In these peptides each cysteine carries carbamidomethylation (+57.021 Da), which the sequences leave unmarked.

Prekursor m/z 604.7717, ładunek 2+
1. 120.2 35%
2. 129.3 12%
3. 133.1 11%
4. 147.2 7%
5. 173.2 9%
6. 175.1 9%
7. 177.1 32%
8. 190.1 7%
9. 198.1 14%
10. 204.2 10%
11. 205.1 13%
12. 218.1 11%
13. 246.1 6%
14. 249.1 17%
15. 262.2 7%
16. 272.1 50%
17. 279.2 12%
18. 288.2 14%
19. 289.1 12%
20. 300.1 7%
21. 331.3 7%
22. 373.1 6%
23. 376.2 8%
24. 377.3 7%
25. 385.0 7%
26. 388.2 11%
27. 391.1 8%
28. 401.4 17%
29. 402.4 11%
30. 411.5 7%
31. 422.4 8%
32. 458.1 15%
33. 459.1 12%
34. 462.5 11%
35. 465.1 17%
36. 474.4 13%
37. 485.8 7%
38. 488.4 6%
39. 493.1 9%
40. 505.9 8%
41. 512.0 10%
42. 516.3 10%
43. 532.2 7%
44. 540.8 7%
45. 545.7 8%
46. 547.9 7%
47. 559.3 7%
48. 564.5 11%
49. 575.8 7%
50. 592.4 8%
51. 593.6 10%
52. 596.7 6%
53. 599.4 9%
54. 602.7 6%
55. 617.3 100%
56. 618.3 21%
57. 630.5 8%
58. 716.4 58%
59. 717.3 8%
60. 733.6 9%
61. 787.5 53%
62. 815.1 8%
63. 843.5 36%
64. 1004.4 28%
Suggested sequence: GFGCAVTDEPR
Confidence: 0.99
Mods: only the fixed ones | Molecular formula: C50H77N15O18S | Calculated monoisotopic mass: 1207.5292 Da | Mass error: -0.3 ppm | Bond coverage: 9 of 10
Peak identities:
| m/z | ion |
|---|---|
| 175.1 | y1 +R |
| 272.1 | y2 +P |
| 401.4 | y3 +E |
| 516.3 | y4 +D |
| 617.3 | y5 +T |
| 716.4 | y6 +V |
| 787.5 | y7 +A |
| 474.4 | y8²⁺ +C |
| 1004.4 | y9 +G |
| 205.1 | b2 +GF |
| 262.2 | b3 +G |
| 422.4 | b4 +C |
| 493.1 | b5 +A |
| 592.4 | b6 +V |
| 599.4 | y5-H2O |
| 177.1 | a2 |
| 120.2 | F immonium |
| 618.3 | y5+i |
| 717.3 | y6+i |

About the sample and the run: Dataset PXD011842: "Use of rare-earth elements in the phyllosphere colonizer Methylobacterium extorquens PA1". Organism(s): Methylorubrum extorquens PA1. The sample: strain: PA1; material: bacterial cells. Protein digestion was performed with trypsin. Fragmentation was carried out by HCD, with Orbitrap Fusion as the instrument. Fragment masses are of low resolution, good to about 0.5 m/z.